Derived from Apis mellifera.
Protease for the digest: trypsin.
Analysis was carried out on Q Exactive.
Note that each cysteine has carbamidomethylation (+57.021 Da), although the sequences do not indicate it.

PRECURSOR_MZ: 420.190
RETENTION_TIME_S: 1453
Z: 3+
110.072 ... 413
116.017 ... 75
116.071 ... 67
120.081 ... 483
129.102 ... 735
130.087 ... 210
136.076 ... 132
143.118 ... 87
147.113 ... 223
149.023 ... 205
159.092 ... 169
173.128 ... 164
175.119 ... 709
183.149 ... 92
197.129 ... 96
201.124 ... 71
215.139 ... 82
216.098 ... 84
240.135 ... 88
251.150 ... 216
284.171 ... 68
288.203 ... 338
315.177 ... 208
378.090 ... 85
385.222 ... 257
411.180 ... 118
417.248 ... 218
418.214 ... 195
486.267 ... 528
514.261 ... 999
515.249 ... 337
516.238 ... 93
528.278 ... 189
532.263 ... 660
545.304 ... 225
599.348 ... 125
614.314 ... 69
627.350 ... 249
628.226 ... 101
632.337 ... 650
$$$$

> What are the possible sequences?
LHCCGVNGWR - very high, 99%

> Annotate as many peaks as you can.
[(175.119, "y1 +R"), (532.263, "y4 +NGW"), (251.150, "b2 +LH"), (411.180, "b3 +C"), (628.226, "b5 +CG"), (378.090, "int. CCG"), (110.072, "immonium H"), (159.092, "immonium W")]
Probably co-isolated: RVEEISQEIR, 3+, precursor 420.23. Ions: y2 288.203, b3 385.222, y3 417.248, b4 514.261, y4 545.304, y5 632.337